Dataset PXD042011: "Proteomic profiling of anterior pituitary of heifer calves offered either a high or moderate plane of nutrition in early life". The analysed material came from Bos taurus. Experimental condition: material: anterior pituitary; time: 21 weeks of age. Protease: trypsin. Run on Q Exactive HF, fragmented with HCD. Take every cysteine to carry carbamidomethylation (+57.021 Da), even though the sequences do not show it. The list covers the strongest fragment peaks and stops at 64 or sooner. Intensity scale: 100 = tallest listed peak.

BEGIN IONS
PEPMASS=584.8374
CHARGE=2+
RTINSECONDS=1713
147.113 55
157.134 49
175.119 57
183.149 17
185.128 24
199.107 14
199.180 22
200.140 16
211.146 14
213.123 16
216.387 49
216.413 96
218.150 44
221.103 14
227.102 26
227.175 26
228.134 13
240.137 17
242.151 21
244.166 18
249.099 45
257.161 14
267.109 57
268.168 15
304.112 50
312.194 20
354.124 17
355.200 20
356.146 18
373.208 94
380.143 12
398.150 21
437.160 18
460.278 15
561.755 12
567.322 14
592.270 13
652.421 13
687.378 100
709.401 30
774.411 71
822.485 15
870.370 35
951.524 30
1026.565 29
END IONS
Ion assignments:
y1 +K: 147.113
y2 +A: 218.150
y4 +LE: 460.278
b6: 709.401
b6^2: 355.200
b7 +L: 822.485
b8 +E: 951.524
y2-18: 200.140
Rank 1: RQIPVDLEAK (confidence 90%)
Modified residues: none | Monoisotopic mass: 1167.6612 Da | Precursor error: -0.8 ppm | Explained intensity: 16% | Bond coverage: 4 of 9 | Taxon: Bos taurus